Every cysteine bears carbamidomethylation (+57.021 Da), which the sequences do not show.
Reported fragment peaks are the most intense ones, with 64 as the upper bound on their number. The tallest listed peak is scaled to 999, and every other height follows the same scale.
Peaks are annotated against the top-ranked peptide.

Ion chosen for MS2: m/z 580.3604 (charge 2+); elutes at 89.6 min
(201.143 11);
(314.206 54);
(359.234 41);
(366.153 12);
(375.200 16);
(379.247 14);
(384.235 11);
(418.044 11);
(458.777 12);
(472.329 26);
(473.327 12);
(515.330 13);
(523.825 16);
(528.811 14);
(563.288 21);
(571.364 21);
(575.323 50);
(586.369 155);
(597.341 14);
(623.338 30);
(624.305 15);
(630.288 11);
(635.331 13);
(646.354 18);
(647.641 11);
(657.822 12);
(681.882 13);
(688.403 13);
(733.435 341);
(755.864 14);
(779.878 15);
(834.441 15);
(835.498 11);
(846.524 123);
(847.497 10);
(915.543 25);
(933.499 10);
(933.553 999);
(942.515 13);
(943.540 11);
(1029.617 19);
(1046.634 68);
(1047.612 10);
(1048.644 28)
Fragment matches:
y3 +LAR 359.234
y4 +L 472.329
y5 +N 586.369
y6 +F 733.435
y7 +L 846.524
y8 +S 933.553
y9 +I 1046.634
y9^2 523.825
b3 +IIS 314.206
b6 +LFN 688.403
y8-H2O 915.543
y9-NH3 1029.617
prec-H2O^2 571.364
int LFN 375.200
Proposed peptide: IISLFNLLAR
Assignment confidence: 90%
Close rivals: none
Modified residues: none; Matched intensity: 81%; Cleavages seen: 7 of 9; Measured neutral mass: 1158.706 Da; Order taken from the database: L8-R10

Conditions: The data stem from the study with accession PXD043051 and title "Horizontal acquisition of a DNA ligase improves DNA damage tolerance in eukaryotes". Material from Adineta vaga was analysed. Cleaved with trypsin. Run on timsTOF Pro.